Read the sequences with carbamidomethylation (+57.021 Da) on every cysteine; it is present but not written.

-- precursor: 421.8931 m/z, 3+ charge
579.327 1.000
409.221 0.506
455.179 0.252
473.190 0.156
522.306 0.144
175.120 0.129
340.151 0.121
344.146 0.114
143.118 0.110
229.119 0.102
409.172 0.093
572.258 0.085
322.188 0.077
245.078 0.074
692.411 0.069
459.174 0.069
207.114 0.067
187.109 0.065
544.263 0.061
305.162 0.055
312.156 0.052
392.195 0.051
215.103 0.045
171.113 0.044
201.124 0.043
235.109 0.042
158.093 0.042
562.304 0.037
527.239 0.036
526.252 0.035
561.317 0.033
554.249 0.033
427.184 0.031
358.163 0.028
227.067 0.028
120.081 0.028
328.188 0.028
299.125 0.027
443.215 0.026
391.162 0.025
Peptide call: EDLDVLGLSFR (99%)
Modifications: none
Formula: C56H90N14O19
Theoretical neutral mass: 1262.6507 Da
Explained intensity: 91%
Bonds covered: 9 of 10
Protein match: Beta-arrestin-2 (ARRB2, P32121)
Residues: 67-77
Organism: Homo sapiens
Precursor neutral mass: 1262.657 Da
Order not shown by the fragments: E1-D2
Ion assignments:
m/z 120.081: imm F
m/z 143.118: internal-LG-CO
m/z 158.093: y1-NH3
m/z 171.113: internal-LG
m/z 175.120: y1
m/z 187.109: internal-DV-CO
m/z 201.124: internal-LS
m/z 207.114: internal-SF-CO
m/z 215.103: internal-DV
m/z 227.067: b2-H2O
m/z 229.119: internal-DL
m/z 235.109: internal-SF
m/z 245.078: b2
m/z 305.162: y2-NH3
m/z 322.188: y2
m/z 328.188: internal-LDV
m/z 340.151: b3-H2O
m/z 344.146: internal-DLD
m/z 358.163: b3
m/z 392.195: y3-NH3
m/z 409.221: y3
m/z 443.215: internal-DLDV
m/z 455.179: b4-H2O
m/z 473.190: b4
m/z 522.306: y4
m/z 544.263: a5
m/z 554.249: b5-H2O
m/z 561.317: y5-H2O
m/z 562.304: y5-NH3
m/z 572.258: b5
m/z 579.327: y5
m/z 692.411: y6

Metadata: The analysed material came from Homo sapiens. Protease for the digest: trypsin. Fragmentation by HCD.